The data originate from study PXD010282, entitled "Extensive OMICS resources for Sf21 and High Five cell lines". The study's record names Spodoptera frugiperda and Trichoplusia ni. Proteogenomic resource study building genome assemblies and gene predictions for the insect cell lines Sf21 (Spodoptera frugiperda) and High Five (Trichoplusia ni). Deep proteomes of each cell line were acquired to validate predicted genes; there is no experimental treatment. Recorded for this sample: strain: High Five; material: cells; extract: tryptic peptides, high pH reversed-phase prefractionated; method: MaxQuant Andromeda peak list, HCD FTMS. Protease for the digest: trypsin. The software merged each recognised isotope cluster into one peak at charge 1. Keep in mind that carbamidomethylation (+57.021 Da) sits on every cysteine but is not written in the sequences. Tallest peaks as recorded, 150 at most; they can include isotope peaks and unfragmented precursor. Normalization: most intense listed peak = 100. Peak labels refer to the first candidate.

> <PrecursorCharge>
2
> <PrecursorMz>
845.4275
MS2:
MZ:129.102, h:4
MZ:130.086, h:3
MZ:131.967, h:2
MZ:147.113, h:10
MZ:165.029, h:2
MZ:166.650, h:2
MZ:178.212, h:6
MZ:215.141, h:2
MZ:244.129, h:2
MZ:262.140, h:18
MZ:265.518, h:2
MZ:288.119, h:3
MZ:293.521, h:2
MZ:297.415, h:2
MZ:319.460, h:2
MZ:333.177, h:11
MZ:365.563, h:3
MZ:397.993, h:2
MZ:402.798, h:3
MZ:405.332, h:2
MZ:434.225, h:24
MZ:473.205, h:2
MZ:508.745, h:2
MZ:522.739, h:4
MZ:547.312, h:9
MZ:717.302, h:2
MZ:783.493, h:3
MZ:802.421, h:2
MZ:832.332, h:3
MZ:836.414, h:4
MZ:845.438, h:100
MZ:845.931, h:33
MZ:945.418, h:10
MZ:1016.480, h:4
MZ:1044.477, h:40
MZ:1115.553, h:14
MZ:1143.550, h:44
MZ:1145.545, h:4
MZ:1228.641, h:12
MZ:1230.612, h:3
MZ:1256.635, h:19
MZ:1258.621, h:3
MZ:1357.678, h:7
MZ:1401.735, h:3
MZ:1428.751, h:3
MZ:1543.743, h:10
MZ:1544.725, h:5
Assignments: y1 at 147.113 | y2 at 262.140 | y3 at 333.177 | y4 at 434.225 | y5 at 547.312 | b6 at 717.302 | b7 at 832.332 | b8 at 945.418 | b8^2+ at 473.205 | b9 at 1044.477 | b9^2+ at 522.739 | b10 at 1143.550 | b11 at 1256.635 | b12 at 1357.678 | b14 at 1543.743 | y1-18 at 129.102 | y1-17 at 130.086 | y2-18 at 244.129 | a9 at 1016.480 | a10 at 1115.553 | a11 at 1228.641 | prec-18^2+ at 836.414 | internal IT at 215.141 | internal TAD at 288.119
Assignment: GMEENRDIVVITADK, 99%
Molecular formula: C70H120N20O26S | Monoisotopic mass: 1688.8403 Da | Matched intensity: 58% | Bond coverage: 9 of 14 | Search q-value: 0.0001 | Protein: Midasin (LOC113494871, A0A7E5VLK3) | Residues: 1467-1481 | Taxon: Trichoplusia ni | Observed mass: 1688.840 Da | Residues whose order the peaks leave open: G1-R6